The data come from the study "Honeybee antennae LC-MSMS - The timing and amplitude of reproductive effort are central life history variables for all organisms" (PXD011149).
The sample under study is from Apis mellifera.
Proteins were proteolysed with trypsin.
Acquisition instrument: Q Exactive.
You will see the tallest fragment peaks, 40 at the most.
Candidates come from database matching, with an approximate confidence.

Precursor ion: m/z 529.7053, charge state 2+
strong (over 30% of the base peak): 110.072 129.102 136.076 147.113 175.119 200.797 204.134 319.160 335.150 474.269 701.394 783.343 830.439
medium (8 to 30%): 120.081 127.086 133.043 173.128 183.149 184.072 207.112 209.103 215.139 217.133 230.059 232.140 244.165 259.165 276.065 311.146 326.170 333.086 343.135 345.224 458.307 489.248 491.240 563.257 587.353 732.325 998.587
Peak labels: 175.119: y1, 335.150: y2, 563.257: y4, 783.343: y6, 276.065: b2, 333.086: b3, 133.043: a1, 136.076: Imm-Y
Suggested sequence: C[Carbamidomethyl]DGYLDC[Carbamidomethyl]R - 98%
Bond coverage: 5 of 7; Protein: Low-density lipoprotein receptor-related protein 2 isoform X1 (LOC552358, A0A7M7MMM4)
Probably co-isolated: NNENEILGR/2 at m/z 529.77, with 232.140: y2, 345.224: y3, 458.307: y4, 587.353: y5, 701.394: y6, 830.439: y7